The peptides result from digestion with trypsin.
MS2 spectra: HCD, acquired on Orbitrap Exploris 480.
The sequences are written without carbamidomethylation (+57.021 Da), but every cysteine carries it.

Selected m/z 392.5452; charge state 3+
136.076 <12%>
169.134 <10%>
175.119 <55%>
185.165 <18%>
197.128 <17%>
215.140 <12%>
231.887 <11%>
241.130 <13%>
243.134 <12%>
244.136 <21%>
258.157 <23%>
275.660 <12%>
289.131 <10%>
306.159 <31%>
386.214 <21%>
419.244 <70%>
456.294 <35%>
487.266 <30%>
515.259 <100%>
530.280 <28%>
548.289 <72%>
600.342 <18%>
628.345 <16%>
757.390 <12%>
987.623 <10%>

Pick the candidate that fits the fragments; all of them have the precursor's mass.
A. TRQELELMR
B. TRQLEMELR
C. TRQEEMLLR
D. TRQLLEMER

TRQELELMR, option A. Matched fragment ions of the b and y series: 9 for A, 5 for B, 4 for C and 3 for D.

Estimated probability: 0.99
Peaks accounted for:
175.119 → y1
306.159 → y2
419.244 → y3
548.289 → y4
258.157 → b2
386.214 → b3
515.259 → b4
628.345 → b5
757.390 → b6
289.131 → y2-NH3
530.280 → y4-H2O
241.130 → b2-NH3
487.266 → a4
215.140 → internal EL-CO
243.134 → internal EL